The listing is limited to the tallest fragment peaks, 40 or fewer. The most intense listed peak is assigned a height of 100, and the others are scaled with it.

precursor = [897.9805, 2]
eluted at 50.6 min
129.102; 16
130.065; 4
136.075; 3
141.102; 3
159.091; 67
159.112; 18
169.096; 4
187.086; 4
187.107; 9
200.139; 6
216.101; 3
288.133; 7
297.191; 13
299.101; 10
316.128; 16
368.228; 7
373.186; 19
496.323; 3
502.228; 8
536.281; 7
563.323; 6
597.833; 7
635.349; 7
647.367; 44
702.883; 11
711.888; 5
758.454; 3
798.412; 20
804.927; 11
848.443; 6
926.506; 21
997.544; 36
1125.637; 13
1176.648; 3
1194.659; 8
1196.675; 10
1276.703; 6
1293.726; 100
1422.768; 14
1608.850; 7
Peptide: SVWEPAKAKYVFRDV - almost certain
Error: -0.0 ppm; Share of listed intensity explained: 88%; Bonds covered: 10 of 14; From protein: Complement C1s subcomponent (C1S, P09871); Protein positions: 302-316; Measured neutral mass: 1793.946 Da; Stretches of unproven order: S1-V2, F12-V15
Marked peaks:
129.102; 16 = none
130.065; 4 = none
136.075; 3 = immonium Y
141.102; 3 = none
159.091; 67 = immonium W
159.112; 18 = a2
169.096; 4 = b2-H2O
187.086; 4 = none
187.107; 9 = b2
200.139; 6 = AK internal
216.101; 3 = none
288.133; 7 = WE-CO internal
297.191; 13 = PAK internal
299.101; 10 = none
316.128; 16 = WE internal
368.228; 7 = PAKA internal
373.186; 19 = b3
496.323; 3 = PAKAK internal
502.228; 8 = b4
536.281; 7 = y4
563.323; 6 = y9^2+
597.833; 7 = none
635.349; 7 = y5
647.367; 44 = y11^2+
702.883; 11 = y12-H2O^2+
711.888; 5 = y12^2+
758.454; 3 = none
798.412; 20 = b7
804.927; 11 = y13^2+
848.443; 6 = none
926.506; 21 = y7
997.544; 36 = b9
1125.637; 13 = y9
1176.648; 3 = none
1194.659; 8 = none
1196.675; 10 = y10
1276.703; 6 = y11-NH3
1293.726; 100 = y11
1422.768; 14 = y12
1608.850; 7 = y13

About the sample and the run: This one is from Homo sapiens. Sample conditions: material: tumor tissue; clinical group: clear cell renal cell carcinoma; extract: HLA class II peptides (Tü39 and L243 immunoprecipitation). No digest: the peptides were measured without adding a protease. Instrument: LTQ Orbitrap (fragmentation by HCD).